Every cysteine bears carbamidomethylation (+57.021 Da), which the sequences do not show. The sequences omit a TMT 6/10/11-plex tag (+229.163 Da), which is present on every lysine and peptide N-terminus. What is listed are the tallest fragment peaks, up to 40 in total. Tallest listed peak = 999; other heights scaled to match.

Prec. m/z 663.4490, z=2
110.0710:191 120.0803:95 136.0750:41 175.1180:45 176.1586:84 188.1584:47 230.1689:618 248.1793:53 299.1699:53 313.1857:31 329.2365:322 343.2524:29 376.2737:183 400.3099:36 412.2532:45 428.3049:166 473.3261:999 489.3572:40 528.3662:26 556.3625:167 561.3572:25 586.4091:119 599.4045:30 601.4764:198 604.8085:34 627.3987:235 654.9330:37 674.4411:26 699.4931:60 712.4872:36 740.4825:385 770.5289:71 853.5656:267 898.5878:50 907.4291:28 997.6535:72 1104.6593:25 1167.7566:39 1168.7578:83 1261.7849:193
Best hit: VVQALIPK
Estimated confidence: 99%
Mods: only the fixed ones
Molecular formula: C57[13C]8H114N12[15N]2O14
Precursor mass error: -1.0 ppm
Matched intensity: 76%
Cleavages seen: 7 of 7
Source protein: VWFA domain-containing protein (NEMVEDRAFT_v1g207953, A7S7E3)
Species: Nematostella vectensis
Measured neutral mass: 1324.883 Da
Fragment annotation: y1 376.2737, y2 473.3261, y3 586.4091, y4 699.4931, y5 770.5289, y6 898.5878, y7 997.6535, b1 329.2365, b2 428.3049, b3 556.3625, b4 627.3987, b5 740.4825, b6 853.5656, a2 400.3099, a3 528.3662, a4 599.4045, a5 712.4872, p-17^2 654.9330, internal-VQA 299.1699, internal-QAL 313.1857, internal-VQAL 412.2532, tag ion 230.1689

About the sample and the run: Organism: Nematostella vectensis. The sample: material: decellularized mesoglea (extracellular matrix). Proteins were subjected to digestion with trypsin. For these measurements the instrument was Q Exactive.